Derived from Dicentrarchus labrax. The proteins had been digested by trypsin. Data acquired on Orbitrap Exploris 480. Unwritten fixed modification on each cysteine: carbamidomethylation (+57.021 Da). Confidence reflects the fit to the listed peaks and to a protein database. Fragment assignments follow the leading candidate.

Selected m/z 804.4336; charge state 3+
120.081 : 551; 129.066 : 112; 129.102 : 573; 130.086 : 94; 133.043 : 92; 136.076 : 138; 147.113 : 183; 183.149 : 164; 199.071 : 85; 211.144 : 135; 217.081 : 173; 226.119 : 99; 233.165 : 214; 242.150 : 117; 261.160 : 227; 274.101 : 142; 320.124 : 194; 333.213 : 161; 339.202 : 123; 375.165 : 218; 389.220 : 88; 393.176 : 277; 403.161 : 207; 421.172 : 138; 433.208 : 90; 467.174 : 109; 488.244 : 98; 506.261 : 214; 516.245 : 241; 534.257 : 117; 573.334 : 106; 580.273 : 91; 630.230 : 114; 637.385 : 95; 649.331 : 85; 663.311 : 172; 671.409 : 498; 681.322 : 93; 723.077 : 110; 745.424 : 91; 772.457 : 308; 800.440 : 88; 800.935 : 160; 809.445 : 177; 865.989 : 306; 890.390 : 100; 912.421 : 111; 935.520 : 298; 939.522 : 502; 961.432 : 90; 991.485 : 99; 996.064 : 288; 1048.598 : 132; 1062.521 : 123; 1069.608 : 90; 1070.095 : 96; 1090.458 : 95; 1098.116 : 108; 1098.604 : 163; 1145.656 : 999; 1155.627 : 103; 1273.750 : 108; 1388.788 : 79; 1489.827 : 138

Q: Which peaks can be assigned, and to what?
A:
* 120.081 = immonium F
* 129.102 = y1-H2O
* 130.086 = y1-NH3
* 136.076 = immonium Y
* 147.113 = y1
* 183.149 = internal PL-CO
* 199.071 = b2-H2O
* 211.144 = internal PL
* 217.081 = b2
* 233.165 = internal FL-CO
* 242.150 = internal IQ
* 261.160 = internal FL
* 274.101 = b3
* 320.124 = internal N[+0.9840]GF
* 333.213 = y3
* 339.202 = internal PLQ
* 389.220 = internal FIQ
* 393.176 = a4
* 403.161 = b4-H2O
* 421.172 = b4
* 433.208 = internal N[+0.9840]GFL
* 506.261 = a5
* 516.245 = b5-H2O
* 534.257 = b5
* 573.334 = y10++
* 637.385 = y11++
* 663.311 = b6-H2O
* 671.409 = y6
* 681.322 = b6
* 745.424 = y13++
* 772.457 = y7
* 800.440 = y14-H2O++
* 800.935 = y14-NH3++
* 809.445 = y14++
* 865.989 = y15++
* 935.520 = y8
* 939.522 = y16++
* 996.064 = y17++
* 1048.598 = y9
* 1069.608 = y18++
* 1098.116 = y19++
* 1145.656 = y10
* 1155.627 = y20++
* 1273.750 = y11
* 1388.788 = y12
* 1489.827 = y13

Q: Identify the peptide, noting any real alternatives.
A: TN[+0.9840]GFLFIQTDKPLYTPLQSVK (98%)

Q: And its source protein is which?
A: Complement component 5 (A0A8P4K0Z8), residues 160 to 180; number of other genes with the same peptide: 2.